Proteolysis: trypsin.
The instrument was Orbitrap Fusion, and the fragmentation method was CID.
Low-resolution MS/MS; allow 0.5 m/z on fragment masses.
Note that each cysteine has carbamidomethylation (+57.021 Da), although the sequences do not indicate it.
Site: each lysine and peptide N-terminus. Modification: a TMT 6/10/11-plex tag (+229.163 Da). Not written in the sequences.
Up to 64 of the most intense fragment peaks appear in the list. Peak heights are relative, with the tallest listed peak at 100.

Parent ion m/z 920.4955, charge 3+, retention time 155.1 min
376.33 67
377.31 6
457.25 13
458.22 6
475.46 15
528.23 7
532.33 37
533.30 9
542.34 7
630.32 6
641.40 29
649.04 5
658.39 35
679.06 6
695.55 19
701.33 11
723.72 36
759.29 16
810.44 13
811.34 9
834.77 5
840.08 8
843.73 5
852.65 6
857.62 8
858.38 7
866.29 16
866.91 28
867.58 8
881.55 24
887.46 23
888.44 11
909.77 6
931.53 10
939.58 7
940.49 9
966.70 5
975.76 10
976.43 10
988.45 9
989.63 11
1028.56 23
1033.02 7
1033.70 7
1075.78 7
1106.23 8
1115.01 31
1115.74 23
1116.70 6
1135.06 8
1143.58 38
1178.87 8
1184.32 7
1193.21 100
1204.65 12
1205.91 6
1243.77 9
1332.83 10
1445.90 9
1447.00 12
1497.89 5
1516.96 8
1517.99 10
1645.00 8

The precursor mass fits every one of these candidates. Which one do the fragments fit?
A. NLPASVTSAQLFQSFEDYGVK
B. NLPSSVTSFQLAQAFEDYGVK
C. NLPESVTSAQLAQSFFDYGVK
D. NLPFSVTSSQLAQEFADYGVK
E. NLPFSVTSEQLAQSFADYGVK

E, NLPFSVTSEQLAQSFADYGVK. Number of matched b and y ions: 8 for A, 10 for B, 6 for C, 13 for D and 19 for E.

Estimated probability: 99%
Assignments:
m/z 376.33: y1
m/z 377.31: y1 isotope
m/z 457.25: b2
m/z 475.46: y2
m/z 532.33: y3
m/z 533.30: y3 isotope
m/z 649.04: y10-H2O 2+
m/z 695.55: y4
m/z 701.33: b4
m/z 723.72: b11 2+
m/z 759.29: b12 2+
m/z 810.44: y5
m/z 857.62: b14-H2O 2+
m/z 866.91: b14 2+
m/z 881.55: y6
m/z 887.46: b6
m/z 888.44: b6 isotope
m/z 940.49: b15 2+
m/z 966.70: b16-H2O 2+
m/z 975.76: b16 2+
m/z 988.45: b7
m/z 1028.56: y7
m/z 1033.02: b17 2+
m/z 1075.78: b8
m/z 1115.01: b18 2+
m/z 1115.74: y8
m/z 1116.70: y8 isotope
m/z 1204.65: b9
m/z 1243.77: y9
m/z 1332.83: b10
m/z 1445.90: b11
m/z 1516.96: b12
m/z 1645.00: b13